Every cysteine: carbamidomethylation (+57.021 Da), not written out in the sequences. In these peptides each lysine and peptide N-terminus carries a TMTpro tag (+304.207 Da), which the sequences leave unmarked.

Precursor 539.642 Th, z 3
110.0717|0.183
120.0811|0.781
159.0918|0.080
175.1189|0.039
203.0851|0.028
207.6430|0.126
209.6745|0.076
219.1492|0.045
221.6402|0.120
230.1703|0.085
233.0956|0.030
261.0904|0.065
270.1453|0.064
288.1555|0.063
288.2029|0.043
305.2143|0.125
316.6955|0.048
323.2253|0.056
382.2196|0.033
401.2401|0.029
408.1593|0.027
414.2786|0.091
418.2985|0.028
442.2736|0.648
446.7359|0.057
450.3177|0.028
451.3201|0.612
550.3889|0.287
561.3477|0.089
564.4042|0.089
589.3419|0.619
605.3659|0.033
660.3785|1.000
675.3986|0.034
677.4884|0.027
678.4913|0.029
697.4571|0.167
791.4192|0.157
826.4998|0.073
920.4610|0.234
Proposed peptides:
- HFAMEFVK (confidence 99%)
PTMs: only the fixed ones
Elemental formula: C64[13C]14H119N13[15N]4O17S
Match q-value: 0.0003
Species: Python bivittatus
What each peak is:
110.0717,imm(H)
120.0811,imm(F)
203.0851,AM internal
221.6402,b1(2+)
233.0956,ME-28 internal
261.0904,ME internal
305.2143,whole tag
408.1593,MEF internal
414.2786,a1
442.2736,b1
451.3201,y1
550.3889,y2
561.3477,a2
589.3419,b2
660.3785,b3
697.4571,y3
791.4192,b4
826.4998,y4
920.4610,b5

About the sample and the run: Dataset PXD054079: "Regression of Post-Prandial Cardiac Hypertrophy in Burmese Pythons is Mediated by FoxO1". The sample derives from Python bivittatus. Sample details: material: heart ventricle tissue; mixed: pooled feeding timepoints (TMT multiplex). Digested with trypsin. The measurements were made on Q Exactive HF-X. Multiply charged fragments may be listed at their singly charged m/z, since the data were charge-deconvoluted.